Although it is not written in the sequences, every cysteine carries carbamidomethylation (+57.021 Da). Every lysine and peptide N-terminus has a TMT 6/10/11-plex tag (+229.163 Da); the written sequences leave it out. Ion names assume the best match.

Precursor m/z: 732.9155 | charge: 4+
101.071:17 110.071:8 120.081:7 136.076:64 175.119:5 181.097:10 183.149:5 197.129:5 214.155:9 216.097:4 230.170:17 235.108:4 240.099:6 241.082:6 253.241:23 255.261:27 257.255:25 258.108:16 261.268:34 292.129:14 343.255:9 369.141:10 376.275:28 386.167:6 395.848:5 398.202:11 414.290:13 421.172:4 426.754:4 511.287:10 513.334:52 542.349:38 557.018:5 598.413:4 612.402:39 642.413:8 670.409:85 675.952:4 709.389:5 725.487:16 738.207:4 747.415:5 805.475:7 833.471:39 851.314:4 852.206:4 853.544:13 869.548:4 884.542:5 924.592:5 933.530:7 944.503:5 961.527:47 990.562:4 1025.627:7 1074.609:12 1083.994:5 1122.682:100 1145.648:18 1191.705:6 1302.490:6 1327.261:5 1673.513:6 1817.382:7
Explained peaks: y(8) at 1122.682, b(4) at 670.409, immonium Y at 136.076, y(2) at 513.334, b(6) at 961.527, b(5) at 833.471, y(3) at 612.402, b(3) at 542.349, y(1) at 376.275, b(8) at 1145.648, immonium Q at 101.071, whole tag at 230.170, y(4) at 725.487, int QE at 258.108, int QY at 292.129, b(2) at 414.290, y(5) at 853.544, b(7) at 1074.609, int PTAQ at 398.202, int PTAQI at 511.287, b(1) at 343.255, immonium H at 110.071, a(4) at 642.413, a(5) at 805.475, y(7) at 1025.627, a(6) at 933.530, int QEQ at 386.167, int QE-H2O at 240.099, b(6)-NH3 at 944.503, int AY at 235.108, int YQE at 421.172
Best candidate: LAQQYQLAYQEQIPTAQIVHK
Chance of being right: 99%
Molecular formula: C128[13C]8H216N32[15N]2O37 | Mass error: +1.8 ppm | Explained intensity: 73% | Bond coverage: 15 of 20 | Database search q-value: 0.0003 | Protein's organism: Mytilus galloprovincialis | Measured neutral mass: 2927.633 Da

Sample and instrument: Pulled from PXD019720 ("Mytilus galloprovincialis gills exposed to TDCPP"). Source organism: Mytilus galloprovincialis. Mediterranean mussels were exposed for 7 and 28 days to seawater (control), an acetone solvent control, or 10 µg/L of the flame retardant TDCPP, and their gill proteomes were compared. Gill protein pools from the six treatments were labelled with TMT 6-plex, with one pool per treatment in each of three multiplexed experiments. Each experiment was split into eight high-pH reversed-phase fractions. Conditions of this sample: run type: fraction series; material: gills; mixed conditions: control, solvent control (acetone) and TDCPP 10 µg/L at 7 and 28 days; extract: high pH reversed-phase peptide fraction; fraction: fraction 6. Proteins were subjected to digestion with trypsin. The mass spectrometer was LTQ Orbitrap Elite.